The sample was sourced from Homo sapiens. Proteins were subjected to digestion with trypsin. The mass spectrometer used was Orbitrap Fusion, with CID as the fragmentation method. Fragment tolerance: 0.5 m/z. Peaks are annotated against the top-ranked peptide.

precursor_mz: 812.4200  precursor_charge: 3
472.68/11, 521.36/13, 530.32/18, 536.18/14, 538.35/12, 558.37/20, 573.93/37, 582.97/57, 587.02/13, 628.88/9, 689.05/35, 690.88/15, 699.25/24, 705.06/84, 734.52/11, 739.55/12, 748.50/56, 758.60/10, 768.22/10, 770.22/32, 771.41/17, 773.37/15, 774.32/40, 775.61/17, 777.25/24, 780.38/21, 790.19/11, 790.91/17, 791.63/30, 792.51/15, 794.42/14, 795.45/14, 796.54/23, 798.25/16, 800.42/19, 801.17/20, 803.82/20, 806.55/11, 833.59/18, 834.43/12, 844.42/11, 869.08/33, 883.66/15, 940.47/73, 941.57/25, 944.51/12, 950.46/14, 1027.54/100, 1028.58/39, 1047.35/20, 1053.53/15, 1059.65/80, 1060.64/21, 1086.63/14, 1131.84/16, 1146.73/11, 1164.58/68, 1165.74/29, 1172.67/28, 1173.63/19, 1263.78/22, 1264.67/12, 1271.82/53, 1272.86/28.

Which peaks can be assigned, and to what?
536.18  y4
699.25  y5 +Y
770.22  y6 +A
883.66  y7 +L
940.47  y8 +G
1027.54  y9 +S
1164.58  y10 +H
582.97  y10^2
1263.78  y11 +V
689.05  y12^2 +I
1047.35  y19^2
558.37  b4
774.32  b6 +SE
944.51  b7 +K(ac)
1059.65  b8 +D
1172.67  b9 +I
587.02  b9^2
1271.82  b10 +V
705.06  b11^2 +H
748.50  b12^2 +S
777.25  b13^2 +G
833.59  b14^2 +L
869.08  b15^2 +A
950.46  b16^2 +Y
739.55  b12-H2O^2
530.32  b8^2 or a4
806.55  parent-H2O^3
771.41  y6+i
941.57  y8+i
1028.58  y9+i
1060.64  b8+i
1165.74  y10+i
1173.63  b9+i
1264.67  y11+i
1272.86  b10+i

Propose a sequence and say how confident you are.
(tmt)-ISGASEK(ac)DIVHSGLAYTMER
Estimated probability: 99%

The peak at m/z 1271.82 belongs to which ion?
Peak at m/z 1271.82, assigned b10: the first 10 residues (ISGASEKDIV), charge 1+.